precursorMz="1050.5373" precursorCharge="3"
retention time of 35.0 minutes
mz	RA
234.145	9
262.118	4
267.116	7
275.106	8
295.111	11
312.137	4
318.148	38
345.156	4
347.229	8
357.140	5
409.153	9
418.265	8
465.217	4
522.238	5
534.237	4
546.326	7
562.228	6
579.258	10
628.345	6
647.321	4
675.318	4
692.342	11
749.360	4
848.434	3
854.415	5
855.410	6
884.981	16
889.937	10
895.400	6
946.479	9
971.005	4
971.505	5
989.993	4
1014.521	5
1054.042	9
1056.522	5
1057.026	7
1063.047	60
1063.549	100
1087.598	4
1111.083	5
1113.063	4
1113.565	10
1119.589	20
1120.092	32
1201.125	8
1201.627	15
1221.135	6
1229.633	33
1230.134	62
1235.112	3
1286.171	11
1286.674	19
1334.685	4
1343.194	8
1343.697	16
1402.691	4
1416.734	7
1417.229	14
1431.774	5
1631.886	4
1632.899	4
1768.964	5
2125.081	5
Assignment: AVM[Oxidation]FNLGYLPSGDHSISTRPETTIQALSK
Certainty: 99%
Other possibilities: nothing close
Mods: oxidation on M3; Chemical formula: C138H221N37O45S; Calculated mass: 3148.5863 Da; Precursor error: +1.2 ppm; Share of listed intensity explained: 87%; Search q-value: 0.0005; Source protein: rRNA methylase (Cthe_0696, A3DDA2); Precursor neutral mass: 3148.590 Da
Assigned peaks:
m/z 234.15: y2
m/z 262.12: int(FN)
m/z 267.12: int(M[Oxidation]F-CO)
m/z 295.11: int(M[Oxidation]F)
m/z 318.15: b3
m/z 347.23: y3
m/z 357.14: int(PSGD)
m/z 409.15: int(M[Oxidation]FN)
m/z 418.27: y4
m/z 465.22: b4
m/z 522.24: int(M[Oxidation]FNL)
m/z 546.33: y5
m/z 562.23: b5-NH3
m/z 579.26: b5
m/z 628.35: b6-CH4SO
m/z 675.32: b6-NH3
m/z 692.34: b6
m/z 749.36: b7
m/z 848.43: b8-CH4SO
m/z 884.98: y16++
m/z 895.40: b8-NH3
m/z 971.01: y18++
m/z 971.51: y18++ isotope
m/z 1014.52: y19++
m/z 1054.04: y20-H2O++
m/z 1063.05: y20++
m/z 1063.55: y20++ isotope
m/z 1087.60: y10
m/z 1111.08: y21-NH3++
m/z 1119.59: y21++
m/z 1120.09: y21++ isotope
m/z 1201.13: y22++
m/z 1201.63: y22++ isotope
m/z 1229.63: y23++
m/z 1230.13: y23++ isotope
m/z 1286.17: y24++
m/z 1286.67: y24++ isotope
m/z 1334.69: y25-NH3++
m/z 1343.19: y25++
m/z 1343.70: y25++ isotope
m/z 1416.73: y26++
m/z 1417.23: y26++ isotope
m/z 1431.77: y13
m/z 1631.89: y15
m/z 1632.90: y15 isotope
m/z 1768.96: y16
m/z 2125.08: y20

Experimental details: Experimental condition: organism: SEM1b microbial consortium (Ruminiclostridium thermocellum, Coprothermobacter proteolyticus, Methanothermobacter thermautotrophicus and others); material: cells from culture; medium: spruce cellulose medium; time: 13 h. Cleaved with trypsin. Mass spectrometer Q Exactive, fragmentation HCD.